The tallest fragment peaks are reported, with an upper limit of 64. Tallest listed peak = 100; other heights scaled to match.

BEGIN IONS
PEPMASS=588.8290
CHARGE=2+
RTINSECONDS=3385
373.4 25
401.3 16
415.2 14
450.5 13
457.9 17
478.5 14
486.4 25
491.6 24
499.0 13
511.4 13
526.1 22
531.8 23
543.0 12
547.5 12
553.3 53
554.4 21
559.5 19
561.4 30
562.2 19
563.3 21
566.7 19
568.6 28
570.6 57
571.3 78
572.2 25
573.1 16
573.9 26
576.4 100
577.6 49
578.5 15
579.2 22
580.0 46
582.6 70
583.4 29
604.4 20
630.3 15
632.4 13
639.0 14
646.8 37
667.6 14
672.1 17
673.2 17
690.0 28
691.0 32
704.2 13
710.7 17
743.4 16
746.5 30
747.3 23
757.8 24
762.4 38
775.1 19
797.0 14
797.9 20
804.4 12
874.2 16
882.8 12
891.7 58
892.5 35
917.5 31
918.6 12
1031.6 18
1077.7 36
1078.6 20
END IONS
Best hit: VGEEEFLILK
Match confidence: almost certain, 99%
Molecular formula: C55H89N11O17; Theoretical neutral mass: 1175.6438 Da; Error: -0.3 ppm; Intensity explained: 21%; Bond coverage: 6 of 9; Taxon: Eubacterium limosum; Measured neutral mass: 1175.643 Da; Residues whose order the peaks leave open: G2-E3, E5-F6, L9-K10
Fragment ions: 373.4 y3, 486.4 y4, 762.4 y6, 891.7 y7, 1077.7 y9, 415.2 b4, 804.4 b7, 917.5 b8, 580.0 prec-H2O^2, 892.5 y7 13C, 918.6 b8 13C, 1078.6 y9 13C

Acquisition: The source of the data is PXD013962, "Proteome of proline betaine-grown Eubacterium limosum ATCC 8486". Taxon: Eubacterium limosum. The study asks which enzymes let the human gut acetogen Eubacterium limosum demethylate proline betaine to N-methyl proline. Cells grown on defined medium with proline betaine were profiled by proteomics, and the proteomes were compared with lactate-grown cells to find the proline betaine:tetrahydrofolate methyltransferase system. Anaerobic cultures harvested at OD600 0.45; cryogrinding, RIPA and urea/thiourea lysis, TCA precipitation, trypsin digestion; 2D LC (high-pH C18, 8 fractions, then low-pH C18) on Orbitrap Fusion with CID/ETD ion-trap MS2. Conditions of this sample: strain: ATCC 8486; material: cells; medium: defined medium with 50 mM proline betaine; treatment: growth substrate proline betaine. Cleaved with trypsin. The experiment used Orbitrap Fusion as its mass spectrometer. Low-resolution MS/MS; allow 0.5 m/z on fragment masses.